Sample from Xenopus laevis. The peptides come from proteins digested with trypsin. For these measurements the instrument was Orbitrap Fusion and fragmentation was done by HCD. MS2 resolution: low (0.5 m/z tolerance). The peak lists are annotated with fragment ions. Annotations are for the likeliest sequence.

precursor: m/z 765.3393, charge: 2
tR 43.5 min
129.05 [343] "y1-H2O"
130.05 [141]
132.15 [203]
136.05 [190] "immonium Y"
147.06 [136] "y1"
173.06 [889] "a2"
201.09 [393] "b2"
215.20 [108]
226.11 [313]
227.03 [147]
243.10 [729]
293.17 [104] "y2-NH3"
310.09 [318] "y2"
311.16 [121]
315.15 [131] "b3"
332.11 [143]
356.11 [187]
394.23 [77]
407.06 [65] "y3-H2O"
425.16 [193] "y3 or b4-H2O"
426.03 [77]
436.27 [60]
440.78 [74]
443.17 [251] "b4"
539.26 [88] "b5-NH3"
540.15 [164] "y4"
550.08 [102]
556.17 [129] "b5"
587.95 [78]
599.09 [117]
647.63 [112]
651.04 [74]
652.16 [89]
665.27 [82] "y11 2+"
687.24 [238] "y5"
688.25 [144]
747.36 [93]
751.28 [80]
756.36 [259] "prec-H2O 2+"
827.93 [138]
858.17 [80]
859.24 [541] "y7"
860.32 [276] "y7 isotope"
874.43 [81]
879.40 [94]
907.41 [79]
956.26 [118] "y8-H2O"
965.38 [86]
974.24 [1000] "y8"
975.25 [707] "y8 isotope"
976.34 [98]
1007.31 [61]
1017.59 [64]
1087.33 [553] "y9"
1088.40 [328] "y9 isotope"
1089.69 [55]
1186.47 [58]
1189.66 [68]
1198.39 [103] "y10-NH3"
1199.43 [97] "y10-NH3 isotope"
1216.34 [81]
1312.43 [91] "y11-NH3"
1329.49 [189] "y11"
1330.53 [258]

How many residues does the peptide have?
Residue count: 13.

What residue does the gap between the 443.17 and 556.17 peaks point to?
The two peaks differ by 113.00; this matches leucine or isoleucine (L/I), residue mass 113.08.

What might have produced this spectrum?
TVNQIDGDFDDYK, probability 99%

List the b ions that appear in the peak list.
b2, b3, b4 and b5.

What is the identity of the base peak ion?
The peak at m/z 974.24 is assigned to y8, which represents the last 8 residues (DGDFDDYK), charge 1+.

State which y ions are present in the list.
y1, y2, y4, y5, y7, y8, y9 and y11.